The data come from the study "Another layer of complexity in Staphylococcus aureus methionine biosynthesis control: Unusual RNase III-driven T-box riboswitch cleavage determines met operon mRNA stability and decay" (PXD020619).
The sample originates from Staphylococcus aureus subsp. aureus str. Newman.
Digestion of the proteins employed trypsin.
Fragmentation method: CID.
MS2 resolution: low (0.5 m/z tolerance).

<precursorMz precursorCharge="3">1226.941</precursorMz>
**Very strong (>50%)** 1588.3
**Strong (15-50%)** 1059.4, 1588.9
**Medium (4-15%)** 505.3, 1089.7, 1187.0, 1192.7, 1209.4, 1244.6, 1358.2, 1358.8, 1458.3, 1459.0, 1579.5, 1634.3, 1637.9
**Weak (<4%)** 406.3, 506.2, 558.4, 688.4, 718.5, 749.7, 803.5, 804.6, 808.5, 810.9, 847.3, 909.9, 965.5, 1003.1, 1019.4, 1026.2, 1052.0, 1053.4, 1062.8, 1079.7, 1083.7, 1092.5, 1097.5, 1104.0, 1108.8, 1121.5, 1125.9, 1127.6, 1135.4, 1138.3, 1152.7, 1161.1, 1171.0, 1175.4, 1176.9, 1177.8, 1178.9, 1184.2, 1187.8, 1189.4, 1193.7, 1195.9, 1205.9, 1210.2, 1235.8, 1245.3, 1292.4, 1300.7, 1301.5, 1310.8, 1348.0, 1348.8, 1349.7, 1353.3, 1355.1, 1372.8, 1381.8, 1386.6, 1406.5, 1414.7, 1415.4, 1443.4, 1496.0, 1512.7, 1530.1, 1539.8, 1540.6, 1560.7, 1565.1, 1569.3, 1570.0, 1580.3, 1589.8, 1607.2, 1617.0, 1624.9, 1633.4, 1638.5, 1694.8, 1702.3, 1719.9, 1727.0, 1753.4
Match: NYQVPYSINLNGTSTNILSNLSFSN[Deamidated]KPWTNYK, 0.60; alternatively NYQVPYSINLNGTSTNILSNLSFSNKPWTN[Deamidated]YK, 0.15
These differ only in where the modification sits.
Observed mass: 3677.801 Da
What each peak is, taking the likeliest candidate:
1187.0  y21++
1358.2  y24++
1588.3  y28++
505.3  b4
1192.7  b10
506.2  b4 13C
1193.7  b10 13C